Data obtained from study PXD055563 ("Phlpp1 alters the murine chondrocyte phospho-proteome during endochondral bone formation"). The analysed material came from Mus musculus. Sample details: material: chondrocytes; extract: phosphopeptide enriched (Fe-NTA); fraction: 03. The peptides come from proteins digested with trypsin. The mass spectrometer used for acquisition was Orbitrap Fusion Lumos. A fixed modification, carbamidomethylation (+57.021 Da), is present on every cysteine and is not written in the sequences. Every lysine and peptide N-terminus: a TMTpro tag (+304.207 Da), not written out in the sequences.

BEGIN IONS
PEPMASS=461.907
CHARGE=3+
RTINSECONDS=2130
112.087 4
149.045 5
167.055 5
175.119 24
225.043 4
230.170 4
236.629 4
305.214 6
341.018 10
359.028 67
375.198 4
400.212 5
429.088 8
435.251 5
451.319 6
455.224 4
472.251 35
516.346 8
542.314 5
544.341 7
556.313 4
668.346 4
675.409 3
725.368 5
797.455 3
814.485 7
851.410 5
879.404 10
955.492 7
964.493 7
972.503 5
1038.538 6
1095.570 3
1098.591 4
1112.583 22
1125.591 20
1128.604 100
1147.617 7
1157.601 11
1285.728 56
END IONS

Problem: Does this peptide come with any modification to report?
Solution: Yes. Reportable: phosphorylation on S2.

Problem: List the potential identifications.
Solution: LS[Phospho]GGGRPAER
Probability: 99%

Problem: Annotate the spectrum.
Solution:
R-NH3 immonium 112.09
y1 175.12
y4++ 236.63
cleaved tag 305.21
y3 375.20
y8++ 400.21
y4-NH3 455.22
y4 472.25
b3-H3PO4 544.34
b9-H3PO4++ 556.31
y6-NH3 668.35
y7-NH3 725.37
b6-H3PO4 814.49